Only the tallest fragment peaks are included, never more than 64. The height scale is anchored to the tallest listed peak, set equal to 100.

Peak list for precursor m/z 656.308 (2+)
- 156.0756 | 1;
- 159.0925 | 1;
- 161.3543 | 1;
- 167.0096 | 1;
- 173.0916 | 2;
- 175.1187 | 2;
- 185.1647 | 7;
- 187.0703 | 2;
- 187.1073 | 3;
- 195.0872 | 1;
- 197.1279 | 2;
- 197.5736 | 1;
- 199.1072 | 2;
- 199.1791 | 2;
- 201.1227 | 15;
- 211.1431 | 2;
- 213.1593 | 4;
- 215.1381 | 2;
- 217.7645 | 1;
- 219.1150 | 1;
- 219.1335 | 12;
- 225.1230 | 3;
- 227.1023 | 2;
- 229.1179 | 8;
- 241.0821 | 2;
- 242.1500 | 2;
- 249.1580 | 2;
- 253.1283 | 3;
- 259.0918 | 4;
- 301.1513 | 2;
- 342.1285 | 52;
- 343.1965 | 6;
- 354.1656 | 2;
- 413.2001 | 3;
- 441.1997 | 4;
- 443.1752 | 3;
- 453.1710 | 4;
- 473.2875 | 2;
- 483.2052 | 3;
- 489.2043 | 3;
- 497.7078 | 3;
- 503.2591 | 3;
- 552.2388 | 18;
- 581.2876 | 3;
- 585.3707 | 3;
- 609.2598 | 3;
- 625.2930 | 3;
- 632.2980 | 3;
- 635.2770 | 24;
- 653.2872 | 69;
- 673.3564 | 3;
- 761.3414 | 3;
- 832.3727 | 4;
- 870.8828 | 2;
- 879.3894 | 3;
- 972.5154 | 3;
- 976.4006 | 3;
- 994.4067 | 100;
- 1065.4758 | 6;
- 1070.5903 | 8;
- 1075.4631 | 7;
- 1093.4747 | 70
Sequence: HGEEVTPEDVLS (0.99)
Molecular formula: C55H86N14O23 | Monoisotopic mass: 1310.5990 Da | Intensity explained: 82% | Source protein: Pyruvate carboxylase, mitochondrial (PC, P11498) | Residues: 998-1009 | Taxon: Homo sapiens | Precursor neutral mass: 1310.601 Da
Ion assignments: 219.1335 y2, 195.0872 b2, 453.1710 b4, 552.2388 b5, 653.2872 b6, 879.3894 b8, 994.4067 b9, 497.7078 b9²⁺, 1093.4747 b10, 201.1227 y2-H2O, 635.2770 b6-H2O, 976.4006 b9-H2O, 1075.4631 b10-H2O, 625.2930 a6, 1065.4758 a10, 185.1647 internal VL-CO, 187.0703 internal GE, 199.1072 internal TP, 213.1593 internal VL, 227.1023 internal PE, 229.1179 internal EV, 241.0821 internal EE-H2O, 259.0918 internal EE, 342.1285 internal PED, 441.1997 internal PEDV, 443.1752 internal TPED

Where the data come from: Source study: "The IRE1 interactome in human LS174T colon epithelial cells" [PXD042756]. In terms of species, the sample is from Homo sapiens. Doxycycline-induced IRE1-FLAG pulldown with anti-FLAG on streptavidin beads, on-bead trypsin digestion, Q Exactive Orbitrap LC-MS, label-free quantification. The protease used was trypsin. Run on Q Exactive. The peak lists were processed by MaxQuant, which moves fragments of known charge to their 1+ m/z.